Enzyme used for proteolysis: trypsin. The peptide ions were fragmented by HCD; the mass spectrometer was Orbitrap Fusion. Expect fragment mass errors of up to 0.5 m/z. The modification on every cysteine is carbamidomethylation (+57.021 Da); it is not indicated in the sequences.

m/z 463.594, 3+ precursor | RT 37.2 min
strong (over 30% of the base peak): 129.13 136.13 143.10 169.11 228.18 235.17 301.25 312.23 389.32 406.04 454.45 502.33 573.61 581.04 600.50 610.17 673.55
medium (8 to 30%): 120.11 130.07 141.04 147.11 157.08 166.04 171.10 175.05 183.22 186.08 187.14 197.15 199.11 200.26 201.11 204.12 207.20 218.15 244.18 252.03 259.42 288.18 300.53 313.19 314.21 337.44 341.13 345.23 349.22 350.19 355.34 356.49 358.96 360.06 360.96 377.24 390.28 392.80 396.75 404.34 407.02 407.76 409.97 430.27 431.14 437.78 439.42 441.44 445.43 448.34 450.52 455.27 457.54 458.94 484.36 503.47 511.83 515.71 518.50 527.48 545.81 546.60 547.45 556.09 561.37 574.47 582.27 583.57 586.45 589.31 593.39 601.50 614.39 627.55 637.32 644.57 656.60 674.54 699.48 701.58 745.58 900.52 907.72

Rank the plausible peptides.
1. GIPVDPHPKFPGK (99%)

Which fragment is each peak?
* 147.11 = y1
* 204.12 = y2
* 301.25 = y3
* 448.34 = y4
* 673.55 = y6
* 337.44 = y6^2+
* 406.04 = y7^2+
* 907.72 = y8
* 454.45 = y8^2+
* 511.83 = y9^2+
* 610.17 = y11^2+
* 171.10 = b2
* 358.96 = b7^2+
* 593.39 = b11^2+
* 129.13 = y1-18
* 143.10 = a2
* 561.37 = y10^2+ or b6-18
* 120.11 = imm. F
* 674.54 = y6 isotope

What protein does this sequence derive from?
DNA topoisomerase 4 subunit B (parE, A0AAX3WA19), residues 115 to 127.

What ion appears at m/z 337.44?
m/z 337.44 represents y6^2+, namely the last 6 residues (PKFPGK), charge 2+.